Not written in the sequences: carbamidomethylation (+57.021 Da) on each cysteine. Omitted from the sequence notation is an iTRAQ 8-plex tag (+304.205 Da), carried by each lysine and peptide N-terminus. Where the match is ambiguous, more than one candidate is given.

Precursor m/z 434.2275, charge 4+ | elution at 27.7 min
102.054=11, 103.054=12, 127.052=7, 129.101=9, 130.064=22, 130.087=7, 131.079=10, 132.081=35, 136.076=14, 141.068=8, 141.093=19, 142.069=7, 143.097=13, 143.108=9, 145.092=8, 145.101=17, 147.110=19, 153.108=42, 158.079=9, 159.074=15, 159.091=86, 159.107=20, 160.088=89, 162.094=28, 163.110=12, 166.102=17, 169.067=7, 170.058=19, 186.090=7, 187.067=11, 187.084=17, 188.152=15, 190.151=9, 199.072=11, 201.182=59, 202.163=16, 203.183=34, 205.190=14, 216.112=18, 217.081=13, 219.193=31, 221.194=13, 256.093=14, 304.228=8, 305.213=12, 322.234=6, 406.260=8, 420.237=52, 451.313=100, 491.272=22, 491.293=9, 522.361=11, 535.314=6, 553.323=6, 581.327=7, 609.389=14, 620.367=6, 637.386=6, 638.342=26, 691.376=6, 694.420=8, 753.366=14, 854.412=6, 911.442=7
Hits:
1. EFGDTGEGWK - 99%
Monoisotopic mass: 1732.8882 Da
Mass error: -4.2 ppm
Share of listed intensity explained: 27%
Backbone bonds with an ion: 8 of 9
Organism: Mus musculus
Peak identities: 451.313 y1, 159.091 immonium W, 638.342 b3, 491.272 y6^2, 753.366 b4, 305.213 intact tag, 102.054 immonium E, 406.260 a1, 694.420 y3, 581.327 b2, 911.442 b6, 553.323 a2, 854.412 b5, 620.367 y2-NH3, 637.386 y2

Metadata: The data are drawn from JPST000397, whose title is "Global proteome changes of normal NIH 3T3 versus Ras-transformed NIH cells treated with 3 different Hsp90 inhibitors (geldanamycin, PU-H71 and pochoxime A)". Biological source: Mus musculus. Recorded for this sample: material: cultured fibroblast cells; time: 24 h treatment; medium: DMEM with 10% fetal bovine serum; mixed in run: normal NIH-3T3 and Ras-transformed NIH-3T3 cells treated with vehicle (DMSO), geldanamycin, PU-H71 or pochoxime A. Proteins were digested with trypsin. Instrument | TripleTOF 5600.